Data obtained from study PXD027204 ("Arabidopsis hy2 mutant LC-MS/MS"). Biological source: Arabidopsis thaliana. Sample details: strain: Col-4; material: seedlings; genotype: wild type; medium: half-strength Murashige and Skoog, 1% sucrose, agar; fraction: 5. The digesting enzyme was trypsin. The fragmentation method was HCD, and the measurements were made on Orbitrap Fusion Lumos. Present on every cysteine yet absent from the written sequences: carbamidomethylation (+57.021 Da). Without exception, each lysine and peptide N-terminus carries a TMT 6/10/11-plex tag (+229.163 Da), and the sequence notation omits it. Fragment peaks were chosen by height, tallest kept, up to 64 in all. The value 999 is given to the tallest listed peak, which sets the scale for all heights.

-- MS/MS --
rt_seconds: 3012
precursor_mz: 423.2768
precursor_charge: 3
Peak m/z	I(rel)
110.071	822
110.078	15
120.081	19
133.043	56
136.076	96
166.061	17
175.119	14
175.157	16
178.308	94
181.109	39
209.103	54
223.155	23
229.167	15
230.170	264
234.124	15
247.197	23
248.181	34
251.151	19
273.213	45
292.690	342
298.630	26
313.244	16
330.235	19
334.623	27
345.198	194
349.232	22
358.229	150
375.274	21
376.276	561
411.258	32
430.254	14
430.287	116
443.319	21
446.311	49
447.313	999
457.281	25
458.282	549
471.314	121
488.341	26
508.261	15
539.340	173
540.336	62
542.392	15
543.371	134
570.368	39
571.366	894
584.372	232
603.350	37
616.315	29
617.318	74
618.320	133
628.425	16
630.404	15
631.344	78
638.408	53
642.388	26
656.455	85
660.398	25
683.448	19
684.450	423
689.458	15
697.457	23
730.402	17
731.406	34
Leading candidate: DLLLHAK (prob. 99%)
Elemental formula: C53[13C]8H104N12[15N]2O14
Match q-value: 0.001
Precursor neutral mass: 1266.809 Da
Residues the ladder does not order: none
Fragment assignments: 376.276 -> y1 | 447.313 -> y2 | 584.372 -> y3 | 292.690 -> y3^2 | 697.457 -> y4 | 349.232 -> y4^2 | 345.198 -> b1 | 458.282 -> b2 | 571.366 -> b3 | 684.450 -> b4 | 411.258 -> b5^2 | 430.287 -> a2 | 543.371 -> a3 | 656.455 -> a4 | 181.109 -> int. HA-CO | 209.103 -> int. HA | 223.155 -> int. LH-CO | 251.151 -> int. LH | 110.071 -> imm(H) | 230.170 -> whole tag